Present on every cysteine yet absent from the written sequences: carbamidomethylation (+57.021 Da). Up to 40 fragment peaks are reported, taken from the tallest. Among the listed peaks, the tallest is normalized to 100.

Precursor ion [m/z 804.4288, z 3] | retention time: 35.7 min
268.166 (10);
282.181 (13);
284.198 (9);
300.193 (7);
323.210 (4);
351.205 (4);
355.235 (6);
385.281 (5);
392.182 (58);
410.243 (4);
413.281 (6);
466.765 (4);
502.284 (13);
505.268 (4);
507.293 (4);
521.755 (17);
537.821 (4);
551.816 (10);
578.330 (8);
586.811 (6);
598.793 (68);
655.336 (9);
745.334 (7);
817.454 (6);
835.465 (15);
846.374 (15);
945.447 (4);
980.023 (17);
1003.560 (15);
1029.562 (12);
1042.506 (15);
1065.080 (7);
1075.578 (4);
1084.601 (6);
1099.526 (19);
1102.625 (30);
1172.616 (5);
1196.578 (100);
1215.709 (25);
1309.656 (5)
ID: EKPAPVAAAPAVLPGPVTYFMER
Reliability: 90%
Mods: none; Explained intensity: 70%; Source protein: Lipoprotein (MXAN_1539, Q1DC33); Protein positions: 101-123; Measured neutral mass: 2410.265 Da; Residues whose order the peaks leave open: E1-A9, Y19-R23
Ion assignments:
268.166  internal-APV
284.198  internal-AVL
351.205  internal-PGPV
410.243  internal-PVAAA
466.765  b10^2
502.284  b11^2
507.293  internal-PAPVAA
521.755  y8^2
551.816  b12^2
598.793  y10^2
655.336  y11^2
745.334  y5
817.454  b9-H2O
835.465  b9
846.374  y6
945.447  y7
1003.560  b11
1042.506  y8
1099.526  y9
1102.625  b12
1196.578  y10
1215.709  b13
1309.656  y11

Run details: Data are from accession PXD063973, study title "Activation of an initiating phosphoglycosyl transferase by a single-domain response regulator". Origin (species): Myxococcus xanthus DK 1622. Sample conditions: strain: DK1622 background; material: cells. Peptides were generated by digestion with trypsin. MS/MS on Orbitrap Exploris 480, fragmentation by HCD.